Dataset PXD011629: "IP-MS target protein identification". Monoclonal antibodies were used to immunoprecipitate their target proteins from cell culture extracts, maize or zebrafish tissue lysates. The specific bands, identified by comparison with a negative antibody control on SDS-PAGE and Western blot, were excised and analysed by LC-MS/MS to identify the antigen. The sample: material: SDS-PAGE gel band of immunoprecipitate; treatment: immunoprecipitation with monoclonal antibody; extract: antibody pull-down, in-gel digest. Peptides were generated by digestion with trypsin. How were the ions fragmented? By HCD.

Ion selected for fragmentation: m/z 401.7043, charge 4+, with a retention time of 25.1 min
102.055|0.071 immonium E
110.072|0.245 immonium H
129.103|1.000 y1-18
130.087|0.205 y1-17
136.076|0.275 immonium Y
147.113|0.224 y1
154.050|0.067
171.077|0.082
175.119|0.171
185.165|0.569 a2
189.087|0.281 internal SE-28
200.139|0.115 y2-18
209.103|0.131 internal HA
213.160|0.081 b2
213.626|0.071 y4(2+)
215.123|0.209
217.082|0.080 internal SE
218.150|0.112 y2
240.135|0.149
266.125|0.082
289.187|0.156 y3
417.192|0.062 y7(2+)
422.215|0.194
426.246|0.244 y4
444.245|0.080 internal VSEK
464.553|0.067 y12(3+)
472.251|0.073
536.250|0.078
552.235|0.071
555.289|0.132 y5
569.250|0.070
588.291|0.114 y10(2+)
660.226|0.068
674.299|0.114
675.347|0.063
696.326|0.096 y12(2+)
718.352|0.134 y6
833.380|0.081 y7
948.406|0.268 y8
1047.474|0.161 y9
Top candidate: LVSEKVDDYEHAAK (99%)
Formula: C70H110N18O25
Calculated monoisotopic mass: 1602.7890 Da
Precursor mass error: -0.5 ppm
Backbone bonds with an ion: 11 of 13
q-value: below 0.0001
From protein: mRNA cap guanine-N(7) methyltransferase (RNMT, O43148)
Measured neutral mass: 1602.788 Da